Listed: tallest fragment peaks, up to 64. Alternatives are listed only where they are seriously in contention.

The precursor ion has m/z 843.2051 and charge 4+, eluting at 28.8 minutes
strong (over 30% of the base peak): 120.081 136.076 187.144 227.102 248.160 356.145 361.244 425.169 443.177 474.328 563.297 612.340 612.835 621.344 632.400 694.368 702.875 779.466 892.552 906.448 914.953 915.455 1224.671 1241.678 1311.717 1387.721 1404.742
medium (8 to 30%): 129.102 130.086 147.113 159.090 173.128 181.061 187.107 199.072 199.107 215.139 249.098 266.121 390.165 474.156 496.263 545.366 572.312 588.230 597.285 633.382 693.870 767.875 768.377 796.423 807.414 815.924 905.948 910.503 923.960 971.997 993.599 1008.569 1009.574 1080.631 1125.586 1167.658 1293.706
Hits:
1. QHYLRPSLFVYPEESLVSGSSTLFSALLTK, 90%
PTMs: none
Molecular formula: C156H241N37O46
Theoretical neutral mass: 3368.7656 Da
Precursor mass error: +7.6 ppm
Matched intensity: 74%
Bond coverage: 17 of 29
Order taken from the database: Q1-H2, Y3-V10, P12-E13, E14-S15, L16-V17, S18-G19
Ions assigned:
147.113 y1
248.160 y2
361.244 y3
474.328 y4
545.366 y5
632.400 y6
779.466 y7
892.552 y8
993.599 y9
1080.631 y10
1167.658 y11
1311.717 y13
266.121 b2
1241.678 b10
621.344 b10 2+
1404.742 b11
702.875 b11 2+
815.924 b13 2+
923.960 b15 2+
129.102 y1-H2O
130.086 y1-NH3
1293.706 y13-H2O
249.098 b2-NH3
1125.586 b9-NH3
563.297 b9-NH3 2+
612.340 b10-H2O 2+
1387.721 b11-NH3
693.870 b11-H2O 2+
694.368 b11-NH3 2+
807.414 b13-NH3 2+
914.953 b15-H2O 2+
971.997 b16-NH3 2+
187.107 int(VS)
187.144 int(TL-CO)
199.107 int(PE-CO)
215.139 int(TL)
227.102 int(PE)
356.145 int(PEE)
390.165 int(YPE)
443.177 int(PEES)
120.081 Imm-F
136.076 Imm-Y
915.455 b15-H2O 2+ 13C

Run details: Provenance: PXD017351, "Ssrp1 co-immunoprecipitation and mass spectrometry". The sample was prepared from Mus musculus. Recorded for this sample: strain: E14 embryonic stem cells; material: cells; treatment: bait: 3HA-Ssrp1; extract: anti-HA immunoprecipitation. The peptides come from proteins digested with trypsin. The spectra come from Q Exactive, and fragmentation was by HCD.